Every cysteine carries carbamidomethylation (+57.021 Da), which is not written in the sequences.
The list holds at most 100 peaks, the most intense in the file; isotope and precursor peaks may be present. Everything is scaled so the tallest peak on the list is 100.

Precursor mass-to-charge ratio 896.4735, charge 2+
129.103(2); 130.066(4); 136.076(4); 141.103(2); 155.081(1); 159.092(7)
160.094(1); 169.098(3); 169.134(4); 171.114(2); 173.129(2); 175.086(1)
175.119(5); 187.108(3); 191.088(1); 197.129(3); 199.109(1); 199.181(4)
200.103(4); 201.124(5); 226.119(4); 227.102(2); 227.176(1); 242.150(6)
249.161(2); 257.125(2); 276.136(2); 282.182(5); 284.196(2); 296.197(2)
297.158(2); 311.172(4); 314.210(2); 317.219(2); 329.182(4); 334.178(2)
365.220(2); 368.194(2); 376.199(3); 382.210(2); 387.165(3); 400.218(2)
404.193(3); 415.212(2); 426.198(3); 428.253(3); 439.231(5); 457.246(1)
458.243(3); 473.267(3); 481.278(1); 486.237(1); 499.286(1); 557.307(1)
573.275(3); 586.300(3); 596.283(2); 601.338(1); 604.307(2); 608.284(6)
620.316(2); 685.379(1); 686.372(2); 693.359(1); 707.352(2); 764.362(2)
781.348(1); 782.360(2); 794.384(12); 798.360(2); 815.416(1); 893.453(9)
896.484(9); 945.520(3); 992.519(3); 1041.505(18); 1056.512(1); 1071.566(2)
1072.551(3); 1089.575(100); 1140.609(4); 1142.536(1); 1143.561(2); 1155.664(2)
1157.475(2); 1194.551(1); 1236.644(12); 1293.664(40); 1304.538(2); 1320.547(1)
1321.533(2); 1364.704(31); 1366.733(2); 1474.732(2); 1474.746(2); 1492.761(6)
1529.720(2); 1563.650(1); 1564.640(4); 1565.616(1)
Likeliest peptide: VSIQAGFPVVSVSQSMR (confidence 0.99)
PTMs: none | Formula: C78H130N22O24S | Calculated mass: 1790.9349 Da | Cleavages seen: 12 of 16 | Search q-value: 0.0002 | Taxon: Streptomyces rimosus | Neutral mass: 1790.932 Da | Order not shown by the fragments: V1-S2, S13-M16
Ion assignments:
169.098 → b2-H2O+
169.134 → internal PV-CO
173.129 → internal SI-CO
175.119 → y1+
187.108 → b2+
197.129 → internal PV
200.103 → internal QA
201.124 → internal SI
242.150 → internal IQ
257.125 → internal QAG
276.136 → internal AGF
282.182 → b3-H2O+
296.197 → internal PVV
311.172 → internal SIQ-H2O
329.182 → internal SIQ
400.218 → internal SIQA
404.193 → internal QAGF
428.253 → b4+
481.278 → b5-H2O+
499.286 → b5+
608.284 → y5+
707.352 → y6+
794.384 → y7+
893.453 → y8+
992.519 → y9+
1071.566 → y10-H2O+
1072.551 → y10-NH3+
1089.575 → y10+
1236.644 → y11+
1293.664 → y12+
1364.704 → y13+
1474.746 → y14-H2O+
1492.761 → y14+

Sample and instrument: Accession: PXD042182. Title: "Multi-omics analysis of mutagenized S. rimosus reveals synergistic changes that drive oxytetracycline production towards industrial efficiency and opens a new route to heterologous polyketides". Source organism: Streptomyces rimosus subsp. rimosus. The sample: material: cells. The digestion used trypsin. Source instrument: Q Exactive HF. Multiply charged fragments may be listed at their singly charged m/z, since the data were charge-deconvoluted.